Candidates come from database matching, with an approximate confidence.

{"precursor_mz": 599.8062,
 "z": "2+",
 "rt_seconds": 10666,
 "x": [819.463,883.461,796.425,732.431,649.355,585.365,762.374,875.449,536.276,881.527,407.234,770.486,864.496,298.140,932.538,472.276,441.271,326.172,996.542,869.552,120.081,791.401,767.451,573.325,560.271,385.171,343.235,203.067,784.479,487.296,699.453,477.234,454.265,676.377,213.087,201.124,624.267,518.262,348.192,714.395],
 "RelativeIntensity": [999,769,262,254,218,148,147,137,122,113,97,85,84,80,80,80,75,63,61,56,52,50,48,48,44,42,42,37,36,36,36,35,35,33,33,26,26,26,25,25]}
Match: DSISFLEM[Oxidation]LK - near certain
PTMs: oxidation on M8 | Elemental formula: C53H87N11O18S | Monoisotopic mass: 1197.5951 Da | Bond coverage: 6 of 9 | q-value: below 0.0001 | Order taken from the database: D1-S2, M8-K10
What each peak is:
| m/z | ion |
|---|---|
| 120.081 | imm(F) |
| 203.067 | b2 |
| 298.140 | b3-H2O |
| 343.235 | y3-CH4SO |
| 348.192 | int ISF |
| 385.171 | b4-H2O |
| 407.234 | y3 |
| 472.276 | y4-CH4SO |
| 477.234 | int SFLE |
| 518.262 | y4-H2O |
| 536.276 | y4 |
| 585.365 | y5-CH4SO |
| 649.355 | y5 |
| 732.431 | y6-CH4SO |
| 796.425 | y6 |
| 819.463 | y7-CH4SO |
| 883.461 | y7 |
| 996.542 | y8 |

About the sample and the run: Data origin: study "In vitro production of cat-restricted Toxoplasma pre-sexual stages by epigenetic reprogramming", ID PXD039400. The study covers Homo sapiens and Toxoplasma gondii RH. Sample details: strain: RH AP2XII-1 mAID / AP2XI-2 mAID; material: infected human foreskin fibroblast cells; genotype: AP2XII-1 and AP2XI-2 conditional double knockdown (auxin-inducible degron); treatment: indole-3-acetic acid (AP2 depletion); time: 48 h; medium: DMEM with 10% fetal bovine serum. The protein sample was treated with trypsin for digestion. The experiment used Q Exactive HF as its mass spectrometer.